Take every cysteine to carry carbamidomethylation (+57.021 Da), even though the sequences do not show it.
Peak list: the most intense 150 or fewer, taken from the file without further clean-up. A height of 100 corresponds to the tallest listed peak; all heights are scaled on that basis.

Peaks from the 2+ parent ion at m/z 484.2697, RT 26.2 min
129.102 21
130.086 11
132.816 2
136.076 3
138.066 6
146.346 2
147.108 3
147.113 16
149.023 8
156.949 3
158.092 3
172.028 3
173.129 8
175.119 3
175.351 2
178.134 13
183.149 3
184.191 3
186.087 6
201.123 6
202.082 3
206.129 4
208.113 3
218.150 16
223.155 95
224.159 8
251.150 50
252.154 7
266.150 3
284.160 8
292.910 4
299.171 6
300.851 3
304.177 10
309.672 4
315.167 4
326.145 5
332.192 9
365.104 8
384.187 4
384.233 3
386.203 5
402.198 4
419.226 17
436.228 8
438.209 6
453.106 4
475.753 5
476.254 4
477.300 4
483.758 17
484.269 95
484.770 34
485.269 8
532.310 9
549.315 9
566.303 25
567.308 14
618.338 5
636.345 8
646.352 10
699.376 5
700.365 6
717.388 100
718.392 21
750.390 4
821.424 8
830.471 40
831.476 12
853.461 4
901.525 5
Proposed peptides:
- HIANISNAK (99%)
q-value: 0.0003
From protein: Enolase 1 (ENO1, P30575)
Species: Candida albicans
Neutral mass: 966.525 Da
Stretches of unproven order: none
Assignments: 717.388 is y(7), 223.155 is a(2), 484.269 is p 2+, 251.150 is b(2), 830.471 is y(8), 484.770 is p 2+ 13C, 129.102 is y(1)-H2O, 718.392 is y(7) 13C, 419.226 is y(4), 147.113 is y(1), 218.150 is y(2), 831.476 is y(8) 13C, 130.086 is y(1)-NH3, 304.177 is b(3)-H2O, 646.352 is y(6), 532.310 is y(5), 332.192 is y(3), 549.315 is b(5), 224.159 is a(2) 13C, 636.345 is b(6), 485.269 is p 2+ 13C2, 436.228 is b(4), 821.424 is b(8), 252.154 is b(2) 13C, 299.171 is internal IAN, 186.087 is internal AN, 700.365 is y(7)-NH3, 201.123 is y(2)-NH3, 618.338 is b(6)-H2O, 386.203 is internal ANIS, 699.376 is y(7)-H2O, 475.753 is p-NH3 2+, 750.390 is b(7), 402.198 is y(4)-NH3, 309.672 is b(6)-H2O 2+, 315.167 is y(3)-NH3, 476.254 is p-NH3 2+ 13C, 202.082 is internal SN, 158.092 is internal AN-CO

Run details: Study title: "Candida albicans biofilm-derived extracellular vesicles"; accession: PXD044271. Taxon: Candida albicans. Sample conditions: strain: SC5314; material: biofilm-derived extracellular vesicles; medium: RPMI 1640 with HEPES; time: 48 h biofilm growth. Protease used: trypsin. The instrument used was Q Exactive HF.